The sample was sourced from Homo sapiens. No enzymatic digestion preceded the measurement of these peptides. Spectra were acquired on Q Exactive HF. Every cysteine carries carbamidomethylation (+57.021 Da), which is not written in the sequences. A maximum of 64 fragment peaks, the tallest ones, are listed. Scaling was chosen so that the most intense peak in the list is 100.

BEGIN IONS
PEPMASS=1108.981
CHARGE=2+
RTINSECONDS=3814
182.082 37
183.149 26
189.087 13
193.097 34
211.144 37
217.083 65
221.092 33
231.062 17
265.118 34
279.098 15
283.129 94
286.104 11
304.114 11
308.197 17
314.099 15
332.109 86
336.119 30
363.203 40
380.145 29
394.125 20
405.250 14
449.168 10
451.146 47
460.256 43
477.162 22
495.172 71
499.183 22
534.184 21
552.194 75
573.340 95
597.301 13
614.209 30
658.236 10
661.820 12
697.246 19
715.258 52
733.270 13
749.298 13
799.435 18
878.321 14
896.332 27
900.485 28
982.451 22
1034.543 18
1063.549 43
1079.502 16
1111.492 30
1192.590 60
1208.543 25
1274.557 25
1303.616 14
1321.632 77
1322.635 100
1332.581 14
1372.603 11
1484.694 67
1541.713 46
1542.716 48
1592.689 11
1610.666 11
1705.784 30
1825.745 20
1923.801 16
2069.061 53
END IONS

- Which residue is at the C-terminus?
  Y, that is, tyrosine.

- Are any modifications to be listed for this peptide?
  No.

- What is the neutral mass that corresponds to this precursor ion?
  Neutral mass = 2 × (m/z − 1.00728) = 2215.947 Da.

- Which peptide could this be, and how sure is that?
  LPPPPAPETYEEYGYDDTY (98%)

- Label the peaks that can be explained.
  y(1)+ (182.082), y(2)+ (283.129), y(6)+ (733.270), y(7)+ (896.332), b(2)+ (211.144), b(3)+ (308.197), b(4)+ (405.250), b(6)+ (573.340), b(8)+ (799.435), b(9)+ (900.485), b(10)+ (1063.549), b(11)+ (1192.590), b(12)+ (1321.632), b(13)+ (1484.694), b(14)+ (1541.713), y(2)-H2O+ (265.118), y(3)-H2O+ (380.145), y(4)-H2O+ (495.172), y(5)-H2O+ (658.236), y(6)-H2O+ (715.258), y(7)-H2O+ (878.321), b(12)-H2O+ (1303.616), a(2)+ (183.149), int DT-CO (189.087), int YG-CO (193.097), int DT (217.083), int YG (221.092), int DD (231.062), int YD (279.098), int DDT-H2O (314.099), int DDT (332.109), int GYD (336.119), int PPPA (363.203), int YDD (394.125), int GYDD (451.146), int PPPPA (460.256), int YGYD (499.183), int PETYEE (749.298), b(12)+ isotope (1322.635), b(14)+ isotope (1542.716)

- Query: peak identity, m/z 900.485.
  m/z 900.485, ion b(9)+, the first 9 residues (LPPPPAPET), charge 1+.

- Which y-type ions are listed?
  y1, y2, y6 and y7.